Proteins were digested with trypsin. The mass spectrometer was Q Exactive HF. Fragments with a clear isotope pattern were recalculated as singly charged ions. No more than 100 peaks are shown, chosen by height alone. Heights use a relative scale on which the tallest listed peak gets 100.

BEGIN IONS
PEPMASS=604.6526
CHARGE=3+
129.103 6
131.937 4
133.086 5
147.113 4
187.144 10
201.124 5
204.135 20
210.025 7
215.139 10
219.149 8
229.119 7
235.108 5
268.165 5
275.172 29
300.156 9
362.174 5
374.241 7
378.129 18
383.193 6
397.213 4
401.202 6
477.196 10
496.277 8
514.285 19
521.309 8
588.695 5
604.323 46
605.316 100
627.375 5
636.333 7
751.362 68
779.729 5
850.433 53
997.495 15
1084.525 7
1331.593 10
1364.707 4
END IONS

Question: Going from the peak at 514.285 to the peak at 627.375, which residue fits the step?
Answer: A residue mass of 113.084, that of leucine or isoleucine (L/I), matches the observed gap of 113.090.

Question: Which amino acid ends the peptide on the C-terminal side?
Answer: Lysine, symbol K.

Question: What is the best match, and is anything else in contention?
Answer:
#1 ITVEAITSFVDDFVAGK [confident, 99%]

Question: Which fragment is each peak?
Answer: 129.103 -> y1-H2O | 147.113 -> y1 | 187.144 -> a2 | 201.124 -> internal TV | 204.135 -> y2 | 215.139 -> b2 | 229.119 -> internal VE | 235.108 -> internal SF | 275.172 -> y3 | 300.156 -> internal VEA | 362.174 -> internal FVD | 374.241 -> y4 | 378.129 -> internal DDF | 401.202 -> internal TVEA | 477.196 -> internal FVDD | 496.277 -> b5-H2O | 514.285 -> b5 | 521.309 -> y5 | 627.375 -> b6 | 636.333 -> y6 | 751.362 -> y7 | 850.433 -> y8 | 997.495 -> y9 | 1084.525 -> y10

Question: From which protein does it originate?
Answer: Protein disulfide-isomerase (VDGE_03047, A0A444RQ49), residues 383 to 399; the same sequence is also encoded elsewhere (other genes: 1).

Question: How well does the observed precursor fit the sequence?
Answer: A theoretical m/z of 604.6524 puts the error at +0.4 ppm.